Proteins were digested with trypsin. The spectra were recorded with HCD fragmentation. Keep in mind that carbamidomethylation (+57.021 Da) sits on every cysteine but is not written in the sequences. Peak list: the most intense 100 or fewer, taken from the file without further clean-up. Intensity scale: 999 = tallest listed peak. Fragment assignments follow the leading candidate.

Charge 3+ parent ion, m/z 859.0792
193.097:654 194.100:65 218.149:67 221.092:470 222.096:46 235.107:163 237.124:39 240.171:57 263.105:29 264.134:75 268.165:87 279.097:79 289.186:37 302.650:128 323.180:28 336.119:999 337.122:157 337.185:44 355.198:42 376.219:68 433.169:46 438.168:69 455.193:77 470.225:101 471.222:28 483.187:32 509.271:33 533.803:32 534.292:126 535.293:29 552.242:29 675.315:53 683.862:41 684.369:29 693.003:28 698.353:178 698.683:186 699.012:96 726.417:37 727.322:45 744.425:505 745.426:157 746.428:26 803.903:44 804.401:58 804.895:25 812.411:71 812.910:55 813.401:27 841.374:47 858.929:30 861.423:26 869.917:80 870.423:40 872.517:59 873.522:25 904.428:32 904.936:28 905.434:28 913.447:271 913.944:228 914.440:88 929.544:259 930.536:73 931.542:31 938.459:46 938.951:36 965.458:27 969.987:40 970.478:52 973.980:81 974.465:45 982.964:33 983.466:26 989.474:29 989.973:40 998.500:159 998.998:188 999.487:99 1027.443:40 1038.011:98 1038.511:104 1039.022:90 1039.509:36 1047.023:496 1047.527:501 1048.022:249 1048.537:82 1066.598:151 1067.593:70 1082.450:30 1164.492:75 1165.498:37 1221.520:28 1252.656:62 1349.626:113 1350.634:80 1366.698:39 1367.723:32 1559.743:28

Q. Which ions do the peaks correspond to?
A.
193.097 → a2
194.100 → a2 isotope
218.149 → y2
221.092 → b2
222.096 → b2 isotope
235.107 → internal-DF-CO
263.105 → internal-DF
268.165 → internal-PGI
279.097 → internal-YD
289.186 → y3
323.180 → internal-HGK
336.119 → b3
337.122 → b3 isotope
355.198 → internal-PGIS
376.219 → y4
455.193 → a4
470.225 → internal-PGISD
483.187 → b4
533.803 → y11++
534.292 → y6
535.293 → y6 isotope
683.862 → y13++
684.369 → y13++ isotope
726.417 → y8-H2O
744.425 → y8
745.426 → y8 isotope
746.428 → y8 2nd isotope
803.903 → y15-NH3++
804.401 → y15-NH3++ isotope
804.895 → y15-NH3++ 2nd isotope
812.411 → y15++
812.910 → y15++ isotope
861.423 → y16-NH3++
869.917 → y16++
870.423 → y16++ isotope
872.517 → y9
873.522 → y9 isotope
904.428 → y17-H2O++
904.936 → y17-H2O++ isotope
905.434 → y17-H2O++ 2nd isotope
913.447 → y17++
913.944 → y17++ isotope
914.440 → y17++ 2nd isotope
929.544 → y10
969.987 → y18++
989.973 → y19-NH3++
998.500 → y19++
998.998 → y19++ isotope
1038.011 → y20-H2O++
1038.511 → y20-H2O++ isotope
1039.022 → y20-H2O++ 2nd isotope
1047.023 → y20++
1047.527 → y20++ isotope
1048.022 → y20++ 2nd isotope
1066.598 → y11
1067.593 → y11 isotope

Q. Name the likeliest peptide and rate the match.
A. {"GYDFPGISDQENWHGKPLGTSAAK": "99%"}